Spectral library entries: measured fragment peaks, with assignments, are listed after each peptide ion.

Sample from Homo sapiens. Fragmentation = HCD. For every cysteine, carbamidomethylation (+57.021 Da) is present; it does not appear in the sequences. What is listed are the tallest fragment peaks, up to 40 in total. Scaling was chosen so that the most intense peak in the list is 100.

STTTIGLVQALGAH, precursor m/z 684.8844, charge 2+
(978.577) 22 (y10+) / (918.542) 15 /
(865.492) 100 (y9+) / (805.462) 34 /
(706.391) 14 / (695.385) 35 (y7+) /
(596.314) 19 (y6+) / (579.292) 15 (y6-NH3+) /
(469.274) 14 / (468.255) 38 (y5+) /
(450.171) 20 / (429.090) 22 /
(397.220) 36 (y4+) / (373.173) 81 (b4-H2O+) /
(359.030) 33 / (357.251) 15 /
(355.162) 54 / (355.071) 20 /
(303.102) 76 / (284.136) 50 (y3+) /
(278.193) 18 / (272.125) 30 (b3-H2O+) /
(263.140) 26 / (254.113) 15 /
(239.095) 20 / (228.135) 12 (VQ internal) /
(227.115) 12 (y2+) / (212.104) 12 /
(189.088) 33 (b2+) / (187.145) 16 /
(186.125) 13 / (185.093) 22 /
(171.077) 16 (b2-H2O+) / (161.092) 16 (a2+) /
(156.077) 53 (y1+) / (156.066) 12 /
(136.076) 17 / (120.081) 38 /
(110.072) 20 (Imm-H) / (101.072) 15 (Imm-Q)
Posterior probability: 99%